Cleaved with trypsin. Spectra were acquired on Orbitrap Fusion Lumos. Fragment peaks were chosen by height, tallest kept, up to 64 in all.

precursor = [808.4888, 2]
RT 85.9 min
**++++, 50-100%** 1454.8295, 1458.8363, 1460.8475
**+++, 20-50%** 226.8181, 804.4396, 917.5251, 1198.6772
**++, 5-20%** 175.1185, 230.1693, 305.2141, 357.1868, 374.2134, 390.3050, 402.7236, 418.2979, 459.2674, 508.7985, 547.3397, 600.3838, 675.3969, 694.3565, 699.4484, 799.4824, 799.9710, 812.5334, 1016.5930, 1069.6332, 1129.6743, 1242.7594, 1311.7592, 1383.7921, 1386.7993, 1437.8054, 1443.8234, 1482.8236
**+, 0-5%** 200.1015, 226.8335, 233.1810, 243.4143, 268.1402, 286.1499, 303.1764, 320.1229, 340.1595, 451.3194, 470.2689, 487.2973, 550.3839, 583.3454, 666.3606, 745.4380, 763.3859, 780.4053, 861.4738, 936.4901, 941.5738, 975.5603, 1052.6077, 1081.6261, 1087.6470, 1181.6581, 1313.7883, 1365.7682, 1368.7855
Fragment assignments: 175.1185 [y1], 303.1764 [y2], 374.2134 [y3], 487.2973 [y4], 600.3838 [y5], 699.4484 [y6], 812.5334 [y7], 941.5738 [y8], 1069.6332 [y9], 1198.6772 [y10], 418.2979 [b1], 547.3397 [b2], 675.3969 [b3], 804.4396 [b4], 917.5251 [b5], 1016.5930 [b6], 1129.6743 [b7], 1242.7594 [b8], 1313.7883 [b9], 286.1499 [y2-NH3], 357.1868 [y3-NH3], 470.2689 [y4-NH3], 1052.6077 [y9-NH3], 1181.6581 [y10-NH3], 390.3050 [a1], 799.4824 [parent-H2O 2+], 799.9710 [parent-NH3 2+], 305.2141 [intact tag]
Potential peptides:
* [TMTpro]-LEQELVLLAQR | 99%
Theoretical neutral mass: 1614.9629 Da | Neutral mass: 1614.963 Da | Stretches of unproven order: none